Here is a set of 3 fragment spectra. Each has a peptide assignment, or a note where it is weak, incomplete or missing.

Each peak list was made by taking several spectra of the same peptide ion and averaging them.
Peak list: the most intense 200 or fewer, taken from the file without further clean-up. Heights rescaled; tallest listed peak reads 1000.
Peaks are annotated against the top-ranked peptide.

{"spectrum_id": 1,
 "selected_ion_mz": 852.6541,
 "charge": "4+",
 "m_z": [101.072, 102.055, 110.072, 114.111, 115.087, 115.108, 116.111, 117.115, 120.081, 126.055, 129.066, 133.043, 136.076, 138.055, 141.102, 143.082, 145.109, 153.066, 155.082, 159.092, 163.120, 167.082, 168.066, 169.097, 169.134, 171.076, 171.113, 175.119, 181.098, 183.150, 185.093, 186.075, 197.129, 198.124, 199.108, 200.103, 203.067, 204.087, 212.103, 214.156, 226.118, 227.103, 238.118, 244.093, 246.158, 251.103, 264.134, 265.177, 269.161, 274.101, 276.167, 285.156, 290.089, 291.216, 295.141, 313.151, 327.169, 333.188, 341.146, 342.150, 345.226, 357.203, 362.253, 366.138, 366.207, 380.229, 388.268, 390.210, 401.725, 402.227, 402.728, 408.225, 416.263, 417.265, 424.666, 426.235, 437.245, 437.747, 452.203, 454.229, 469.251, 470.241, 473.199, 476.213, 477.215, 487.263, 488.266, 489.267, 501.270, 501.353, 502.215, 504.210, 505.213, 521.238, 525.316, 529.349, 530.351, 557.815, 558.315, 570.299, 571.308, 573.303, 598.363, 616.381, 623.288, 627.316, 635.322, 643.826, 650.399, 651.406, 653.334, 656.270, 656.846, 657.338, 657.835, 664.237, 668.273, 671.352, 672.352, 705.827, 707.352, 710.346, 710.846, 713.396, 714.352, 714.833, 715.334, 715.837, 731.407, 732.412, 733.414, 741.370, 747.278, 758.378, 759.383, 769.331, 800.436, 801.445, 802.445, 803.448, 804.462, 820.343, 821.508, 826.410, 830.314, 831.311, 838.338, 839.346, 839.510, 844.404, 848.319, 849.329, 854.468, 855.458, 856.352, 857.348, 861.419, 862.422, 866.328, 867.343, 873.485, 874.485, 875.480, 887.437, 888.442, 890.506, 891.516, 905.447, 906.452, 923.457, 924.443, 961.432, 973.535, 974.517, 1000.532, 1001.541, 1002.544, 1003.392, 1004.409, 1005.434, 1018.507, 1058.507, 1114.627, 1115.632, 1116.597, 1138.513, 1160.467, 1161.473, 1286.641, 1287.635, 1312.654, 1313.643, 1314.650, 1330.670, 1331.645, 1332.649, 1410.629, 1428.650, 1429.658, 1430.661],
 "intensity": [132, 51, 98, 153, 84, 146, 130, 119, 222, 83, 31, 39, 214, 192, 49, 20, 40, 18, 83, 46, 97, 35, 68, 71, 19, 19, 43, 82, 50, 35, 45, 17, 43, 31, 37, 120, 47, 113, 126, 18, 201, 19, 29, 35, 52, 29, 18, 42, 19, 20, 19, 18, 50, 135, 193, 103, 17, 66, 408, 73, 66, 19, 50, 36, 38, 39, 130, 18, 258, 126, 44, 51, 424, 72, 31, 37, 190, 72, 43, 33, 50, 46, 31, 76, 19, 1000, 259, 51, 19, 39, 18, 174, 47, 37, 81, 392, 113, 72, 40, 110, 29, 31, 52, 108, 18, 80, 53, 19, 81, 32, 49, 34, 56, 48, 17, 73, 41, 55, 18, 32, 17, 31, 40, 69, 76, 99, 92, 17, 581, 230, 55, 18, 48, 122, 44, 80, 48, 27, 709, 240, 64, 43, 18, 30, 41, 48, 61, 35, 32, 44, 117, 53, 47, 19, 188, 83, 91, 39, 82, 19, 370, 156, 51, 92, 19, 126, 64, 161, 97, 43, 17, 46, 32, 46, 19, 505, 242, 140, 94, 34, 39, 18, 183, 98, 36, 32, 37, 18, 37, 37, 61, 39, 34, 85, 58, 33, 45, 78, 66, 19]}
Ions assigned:
  175.119 y1
  276.167 y2
  333.188 y3
  390.210 y4
  487.263 y5
  668.273 y6
  769.331 y7
  856.352 y8
  502.215 y9++
  1428.650 y14
  714.833 y14++
  246.158 b1
  345.226 b2
  416.263 b3
  529.349 b4
  616.381 b5
  731.407 b6
  802.445 b7
  873.485 b8
  1001.541 b9
  1114.627 b10
  469.251 y5-H2O
  470.241 y5-NH3
  570.299 y6-H3PO4
  671.352 y7-H3PO4
  758.378 y8-H3PO4
  838.338 y8-H2O
  905.447 y9-H3PO4
  1330.670 y14-H3PO4
  1410.629 y14-H2O
  705.827 y14-H2O++
  598.363 b5-H2O
  713.396 b6-H2O
  388.268 a3
  501.353 a4
  973.535 a9
  115.087 internal AA-CO
  143.082 internal AA
  155.082 internal PG
  171.113 internal VA
  181.098 internal TP-H2O
  198.124 internal PQ-CO
  199.108 internal TP
  200.103 internal AQ
  203.067 internal SD
  212.103 internal PGG
  226.118 internal PQ
  244.093 internal QD
  274.101 internal SDA
  313.151 internal TPGG
  341.146 internal PQD
  426.235 internal PGGTL
  454.229 internal LPQD
  504.210 internal PQDY
  573.303 internal PGGTLF
  664.237 internal PQDYC[Carbamidomethyl]
  101.072 Q immonium
  120.081 F immonium
  133.043 C(cam) immonium
  136.076 Y immonium
  145.109 intact tag
  114.111 tag reporter
  115.108 tag reporter
  116.111 tag reporter
  117.115 tag reporter
  342.150 internal PQD isotope
  417.265 b3 isotope
  488.266 y5 isotope
  489.267 y5 2nd isotope
  505.213 internal PQDY isotope
  530.351 b4 isotope
  571.308 y6-H3PO4 isotope
  672.352 y7-H3PO4 isotope
  715.334 y14++ isotope
  715.837 y14++ 2nd isotope
  732.412 b6 isotope
  733.414 b6 2nd isotope
  759.383 y8-H3PO4 isotope
  803.448 b7 isotope
  804.462 b7 2nd isotope
  839.346 y8-H2O isotope
  857.348 y8 isotope
  874.485 b8 isotope
  875.480 b8 2nd isotope
  906.452 y9-H3PO4 isotope
  1002.544 b9 isotope
  1115.632 b10 isotope
  1429.658 y14 isotope
  1430.661 y14 2nd isotope
Likeliest peptide: [iTRAQ4plex]-TVAISDAAQLPQDYC[Carbamidomethyl]TTPGGTLFSTT[Phospho]PGGTR
Posterior probability: 98%
Alternatives: none close

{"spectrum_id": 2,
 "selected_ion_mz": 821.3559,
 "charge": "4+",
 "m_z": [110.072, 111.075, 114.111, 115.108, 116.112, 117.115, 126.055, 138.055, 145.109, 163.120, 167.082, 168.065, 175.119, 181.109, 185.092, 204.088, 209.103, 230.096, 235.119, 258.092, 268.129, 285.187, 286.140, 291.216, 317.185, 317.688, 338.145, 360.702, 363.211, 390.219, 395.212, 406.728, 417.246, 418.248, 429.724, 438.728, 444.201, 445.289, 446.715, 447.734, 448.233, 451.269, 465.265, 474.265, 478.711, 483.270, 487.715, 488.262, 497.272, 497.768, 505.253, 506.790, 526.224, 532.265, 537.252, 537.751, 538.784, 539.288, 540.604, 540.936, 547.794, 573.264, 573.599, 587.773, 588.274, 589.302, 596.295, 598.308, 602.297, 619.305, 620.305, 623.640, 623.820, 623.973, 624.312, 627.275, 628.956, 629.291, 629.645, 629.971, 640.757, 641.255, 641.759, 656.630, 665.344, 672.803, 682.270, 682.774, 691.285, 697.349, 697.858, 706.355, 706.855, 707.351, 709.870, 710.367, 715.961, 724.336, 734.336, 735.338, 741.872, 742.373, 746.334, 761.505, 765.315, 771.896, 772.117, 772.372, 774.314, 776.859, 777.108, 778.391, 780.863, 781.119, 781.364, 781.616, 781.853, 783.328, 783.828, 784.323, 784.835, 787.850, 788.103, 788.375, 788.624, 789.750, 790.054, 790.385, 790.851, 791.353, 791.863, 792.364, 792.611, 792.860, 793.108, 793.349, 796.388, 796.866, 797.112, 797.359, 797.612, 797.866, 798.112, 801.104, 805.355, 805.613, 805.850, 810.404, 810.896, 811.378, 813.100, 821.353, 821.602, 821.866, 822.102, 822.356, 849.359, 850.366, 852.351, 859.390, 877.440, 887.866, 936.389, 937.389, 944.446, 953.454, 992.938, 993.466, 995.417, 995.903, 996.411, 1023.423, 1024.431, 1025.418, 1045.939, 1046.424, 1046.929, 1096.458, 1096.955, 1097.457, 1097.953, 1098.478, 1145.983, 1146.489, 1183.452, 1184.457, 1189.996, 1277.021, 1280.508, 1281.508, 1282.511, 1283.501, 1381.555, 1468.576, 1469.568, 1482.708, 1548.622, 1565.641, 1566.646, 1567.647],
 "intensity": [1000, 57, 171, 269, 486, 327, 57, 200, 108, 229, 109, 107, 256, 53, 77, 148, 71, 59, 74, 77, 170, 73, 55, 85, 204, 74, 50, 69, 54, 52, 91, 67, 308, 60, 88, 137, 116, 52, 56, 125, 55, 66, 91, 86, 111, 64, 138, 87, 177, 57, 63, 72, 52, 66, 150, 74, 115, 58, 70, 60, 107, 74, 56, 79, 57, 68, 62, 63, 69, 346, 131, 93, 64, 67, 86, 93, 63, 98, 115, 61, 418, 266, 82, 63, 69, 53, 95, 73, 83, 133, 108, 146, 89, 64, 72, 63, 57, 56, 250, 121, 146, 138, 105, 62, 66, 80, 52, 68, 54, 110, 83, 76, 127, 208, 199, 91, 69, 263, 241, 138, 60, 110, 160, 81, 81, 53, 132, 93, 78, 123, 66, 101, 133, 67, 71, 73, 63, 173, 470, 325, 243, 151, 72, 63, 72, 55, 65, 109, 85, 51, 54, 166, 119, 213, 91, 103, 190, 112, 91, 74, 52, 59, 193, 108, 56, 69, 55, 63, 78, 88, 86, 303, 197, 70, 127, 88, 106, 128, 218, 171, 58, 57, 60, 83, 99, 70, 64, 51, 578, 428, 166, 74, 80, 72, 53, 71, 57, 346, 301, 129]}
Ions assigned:
  175.119 y1
  417.246 y3
  619.305 y5
  734.336 y6
  849.359 y7
  936.389 y8
  1023.423 y9
  1183.452 y10
  1280.508 y11
  640.757 y11++
  1381.555 y12
  691.285 y12++
  1468.576 y13
  1565.641 y14
  783.328 y14++
  995.417 y18++
  1045.939 y19++
  1096.458 y20++
  1145.983 y21++
  793.349 y22+++
  790.851 b12++
  859.390 b13++
  573.264 b13+++
  682.270 y12-H2O++
  1548.622 y14-NH3
  774.314 y14-H2O++
  317.185 b3-H3PO4++
  360.702 b4-H3PO4++
  444.201 b5-H2O++
  447.734 b6-H3PO4++
  487.715 b6-H2O++
  497.272 b7-H3PO4++
  537.252 b7-H2O++
  547.794 b8-H3PO4++
  587.773 b8-H2O++
  598.308 b9-H3PO4++
  706.355 b11-H3PO4++
  746.334 b11-H2O++
  741.872 b12-H3PO4++
  781.853 b12-H2O++
  810.404 b13-H3PO4++
  796.866 parent-H3PO4++++
  805.355 parent-CH4SO++++
  821.353 parent++++
  167.082 internal PS-H2O
  181.109 internal AH-CO
  185.092 internal PS
  209.103 internal AH
  230.096 internal PC[Carbamidomethyl]-CO
  235.119 internal HP
  258.092 internal PC[Carbamidomethyl]
  268.129 internal PST-H2O
  286.140 internal PST
  338.145 internal EAH
  110.072 H immonium
  145.109 intact tag
  114.111 tag reporter
  115.108 tag reporter
  116.112 tag reporter
  117.115 tag reporter
  111.075 H immonium isotope
  317.688 b3-H3PO4++ isotope
  418.248 y3 isotope
  448.233 b6-H3PO4++ isotope
  497.768 b7-H3PO4++ isotope
  537.751 b7-H2O++ isotope
  573.599 b13+++ isotope
  588.274 b8-H2O++ isotope
  620.305 y5 isotope
  641.255 y11++ isotope
  641.759 y11++ 2nd isotope
  682.774 y12-H2O++ isotope
  706.855 b11-H3PO4++ isotope
  707.351 b11-H3PO4++ 2nd isotope
  735.338 y6 isotope
  742.373 b12-H3PO4++ isotope
  783.828 y14++ isotope
  784.323 y14++ 2nd isotope
  784.835 y14++ 3rd isotope
  791.353 b12++ isotope
  791.863 b12++ 2nd isotope
  792.364 b12++ 3rd isotope
  797.112 parent-H3PO4++++ isotope
  797.359 parent-H3PO4++++ 2nd isotope
  797.612 parent-H3PO4++++ 3rd isotope
  805.613 parent-CH4SO++++ isotope
  805.850 parent-CH4SO++++ 2nd isotope
  810.896 b13-H3PO4++ isotope
  821.602 parent++++ isotope
  821.866 parent++++ 2nd isotope
  850.366 y7 isotope
  937.389 y8 isotope
  995.903 y18++ isotope
  996.411 y18++ 2nd isotope
  1024.431 y9 isotope
  1025.418 y9 2nd isotope
  1046.424 y19++ isotope
  1046.929 y19++ 2nd isotope
  1096.955 y20++ isotope
  1097.457 y20++ 2nd isotope
  1097.953 y20++ 3rd isotope
  1146.489 y21++ isotope
  1184.457 y10 isotope
  1281.508 y11 isotope
  1282.511 y11 2nd isotope
  1283.501 y11 3rd isotope
  1469.568 y13 isotope
  1566.646 y14 isotope
  1567.647 y14 2nd isotope
Likeliest peptide: [iTRAQ4plex]-M[Oxidation]K[iTRAQ4plex]S[Phospho]SSSVTTSEAHPSTPC[Carbamidomethyl]SSDDSDLER
Posterior probability: 75%
Alternatives: [iTRAQ4plex]-M[Oxidation]K[iTRAQ4plex]SS[Phospho]SSVTTSEAHPSTPC[Carbamidomethyl]SSDDSDLER, 15%

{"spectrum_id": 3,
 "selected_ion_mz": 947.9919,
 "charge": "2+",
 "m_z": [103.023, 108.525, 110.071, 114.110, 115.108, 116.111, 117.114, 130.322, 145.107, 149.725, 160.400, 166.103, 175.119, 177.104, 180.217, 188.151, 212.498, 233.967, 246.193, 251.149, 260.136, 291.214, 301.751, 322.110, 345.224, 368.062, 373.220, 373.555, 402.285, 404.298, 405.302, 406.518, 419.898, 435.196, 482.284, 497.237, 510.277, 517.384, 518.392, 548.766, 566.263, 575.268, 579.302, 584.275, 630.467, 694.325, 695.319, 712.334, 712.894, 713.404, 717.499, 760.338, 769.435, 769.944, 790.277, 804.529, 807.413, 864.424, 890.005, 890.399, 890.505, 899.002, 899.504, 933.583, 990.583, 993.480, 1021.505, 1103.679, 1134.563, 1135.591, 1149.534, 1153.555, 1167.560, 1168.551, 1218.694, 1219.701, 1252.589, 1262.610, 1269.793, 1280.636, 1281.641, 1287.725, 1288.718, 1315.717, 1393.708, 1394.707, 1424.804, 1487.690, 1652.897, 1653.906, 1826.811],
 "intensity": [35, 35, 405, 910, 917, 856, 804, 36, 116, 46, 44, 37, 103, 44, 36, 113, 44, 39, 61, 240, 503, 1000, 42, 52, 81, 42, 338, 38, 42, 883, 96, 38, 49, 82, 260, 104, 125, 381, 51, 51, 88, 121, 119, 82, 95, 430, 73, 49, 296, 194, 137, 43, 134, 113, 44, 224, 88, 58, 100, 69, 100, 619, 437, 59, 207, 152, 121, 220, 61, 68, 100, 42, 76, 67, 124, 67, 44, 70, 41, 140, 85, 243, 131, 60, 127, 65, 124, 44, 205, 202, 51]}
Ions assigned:
  291.214 y1
  404.298 y2
  517.384 y3
  630.467 y4
  717.499 y5
  804.529 y6
  933.583 y7
  990.583 y8
  1103.679 y9
  1218.694 y10
  260.136 b1
  373.220 b2
  510.277 b3
  1287.725 y11-H3PO4
  712.894 y12-H3PO4++
  769.435 y13-H3PO4++
  579.302 b4-H3PO4
  694.325 b5-H3PO4
  807.413 b6-H3PO4
  864.424 b7-H3PO4
  993.480 b8-H3PO4
  497.237 b8-H3PO4++
  584.275 b10-H3PO4++
  1280.636 b11-H3PO4
  1393.708 b12-H3PO4
  345.224 a2
  482.284 a3
  899.002 parent-H3PO4++
  251.149 internal LH
  110.071 H immonium
  145.107 intact tag
  114.110 tag reporter
  115.108 tag reporter
  116.111 tag reporter
  117.114 tag reporter
  405.302 y2 isotope
  518.392 y3 isotope
  695.319 b5-H3PO4 isotope
  713.404 y12-H3PO4++ isotope
  769.944 y13-H3PO4++ isotope
  899.504 parent-H3PO4++ isotope
  1219.701 y10 isotope
  1281.641 b11-H3PO4 isotope
  1288.718 y11-H3PO4 isotope
  1394.707 b12-H3PO4 isotope
Likeliest peptide: [iTRAQ4plex]-DLHS[Phospho]DLGESSLILK[iTRAQ4plex]
Posterior probability: 99%
Alternatives: none close

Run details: This one is from Mus musculus. Fragmentation technique: HCD.